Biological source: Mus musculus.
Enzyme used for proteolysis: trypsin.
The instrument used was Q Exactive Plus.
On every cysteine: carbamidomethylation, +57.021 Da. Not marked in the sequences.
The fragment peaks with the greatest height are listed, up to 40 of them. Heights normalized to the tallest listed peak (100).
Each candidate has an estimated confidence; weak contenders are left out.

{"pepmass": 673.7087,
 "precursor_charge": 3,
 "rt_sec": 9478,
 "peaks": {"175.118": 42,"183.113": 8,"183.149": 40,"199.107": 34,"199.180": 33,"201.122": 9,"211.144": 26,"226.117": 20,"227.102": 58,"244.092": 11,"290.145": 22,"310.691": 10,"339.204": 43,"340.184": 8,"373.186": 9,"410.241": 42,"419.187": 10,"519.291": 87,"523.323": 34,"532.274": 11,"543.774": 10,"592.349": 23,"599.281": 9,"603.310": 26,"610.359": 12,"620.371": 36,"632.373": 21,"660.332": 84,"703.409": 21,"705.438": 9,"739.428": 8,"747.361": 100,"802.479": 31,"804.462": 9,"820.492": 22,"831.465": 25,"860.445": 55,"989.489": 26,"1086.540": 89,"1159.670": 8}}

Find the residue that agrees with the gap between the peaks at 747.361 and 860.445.
The gap comes to 113.084. The residue that fits is leucine or isoleucine (L/I), residue mass 113.084.

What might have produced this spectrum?
PIPLQALSLPELSGALEDR
P(correct): 0.99
Other contenders: none found

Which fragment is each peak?
175.12 y1, 183.11 int. LS-18, 183.15 a2, 199.11 int. PE-28, 201.12 int. LS, 211.14 b2, 227.10 int. PE, 290.15 y2, 339.20 int. PLQ, 340.18 int. LPE, 410.24 int. PLQA, 419.19 y3, 523.32 int. PLQAL, 532.27 y4, 543.77 y10^2+, 603.31 y5, 610.36 int. PLQALS, 620.37 b6, 660.33 y6, 747.36 y7, 802.48 b8-18, 820.49 b8, 860.45 y8, 989.49 y9, 1086.54 y10, 1159.67 b11

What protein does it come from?
Ankyrin repeat and SAM domain-containing protein 3 (Anks3, Q9CZK6), residues 608 to 626.

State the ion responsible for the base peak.
The annotation at m/z 747.361 is y7, which stands for the last 7 residues (SGALEDR), charge 1+.

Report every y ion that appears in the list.
y1, y2, y3, y4, y5, y6, y7, y8, y9 and y10.

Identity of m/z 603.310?
m/z: 603.310 | Ion: y5 | Description: the last 5 residues (ALEDR), charge 1+